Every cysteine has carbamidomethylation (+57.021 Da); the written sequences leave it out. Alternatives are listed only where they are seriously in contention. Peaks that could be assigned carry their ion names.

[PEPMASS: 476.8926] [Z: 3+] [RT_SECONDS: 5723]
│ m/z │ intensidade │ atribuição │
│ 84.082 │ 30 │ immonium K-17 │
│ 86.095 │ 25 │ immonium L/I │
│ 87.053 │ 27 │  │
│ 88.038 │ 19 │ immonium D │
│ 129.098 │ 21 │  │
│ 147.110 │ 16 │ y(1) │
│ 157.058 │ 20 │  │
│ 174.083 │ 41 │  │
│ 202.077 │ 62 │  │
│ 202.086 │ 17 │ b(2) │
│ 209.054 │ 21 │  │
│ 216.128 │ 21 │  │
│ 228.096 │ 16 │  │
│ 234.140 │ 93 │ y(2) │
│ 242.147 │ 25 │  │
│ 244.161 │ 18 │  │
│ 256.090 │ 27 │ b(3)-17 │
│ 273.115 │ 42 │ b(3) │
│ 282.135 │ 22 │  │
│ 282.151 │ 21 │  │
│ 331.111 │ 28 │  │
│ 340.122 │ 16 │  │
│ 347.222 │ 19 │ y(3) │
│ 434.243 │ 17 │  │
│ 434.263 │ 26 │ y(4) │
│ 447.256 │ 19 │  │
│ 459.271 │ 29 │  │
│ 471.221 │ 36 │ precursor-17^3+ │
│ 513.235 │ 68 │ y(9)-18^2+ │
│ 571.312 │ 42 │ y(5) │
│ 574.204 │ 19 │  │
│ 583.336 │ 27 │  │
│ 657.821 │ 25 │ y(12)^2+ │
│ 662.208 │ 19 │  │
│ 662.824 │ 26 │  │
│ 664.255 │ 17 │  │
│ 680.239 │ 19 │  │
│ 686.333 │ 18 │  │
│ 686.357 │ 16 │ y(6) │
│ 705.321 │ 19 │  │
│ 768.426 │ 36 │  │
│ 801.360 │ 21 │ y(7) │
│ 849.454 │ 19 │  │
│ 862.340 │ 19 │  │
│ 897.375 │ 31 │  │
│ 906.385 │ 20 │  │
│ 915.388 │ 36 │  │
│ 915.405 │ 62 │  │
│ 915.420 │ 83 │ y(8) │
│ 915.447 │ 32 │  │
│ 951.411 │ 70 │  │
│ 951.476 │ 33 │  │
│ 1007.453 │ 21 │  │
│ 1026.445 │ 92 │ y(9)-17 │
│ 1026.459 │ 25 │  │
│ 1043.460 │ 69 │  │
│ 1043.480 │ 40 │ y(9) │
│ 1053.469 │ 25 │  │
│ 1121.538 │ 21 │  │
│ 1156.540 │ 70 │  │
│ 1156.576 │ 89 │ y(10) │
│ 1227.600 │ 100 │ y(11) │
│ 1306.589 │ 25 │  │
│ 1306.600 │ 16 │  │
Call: NSALQNDDHSISK
Est. probability: 99%
Could also be: none in contention
Mods: none; Formula: C57H93N19O24; Monoisotopic mass: 1427.6641 Da; Error: -5.7 ppm; Cleavages seen: 12 of 12; Residues whose order the peaks leave open: none

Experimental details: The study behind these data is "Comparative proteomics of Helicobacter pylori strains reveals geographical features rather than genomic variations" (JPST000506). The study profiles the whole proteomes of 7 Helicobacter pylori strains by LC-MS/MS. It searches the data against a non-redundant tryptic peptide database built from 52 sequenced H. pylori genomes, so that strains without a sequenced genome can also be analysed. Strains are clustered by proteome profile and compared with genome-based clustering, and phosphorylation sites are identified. Experimental condition: organism: Helicobacter pylori. Enzyme used for proteolysis: trypsin.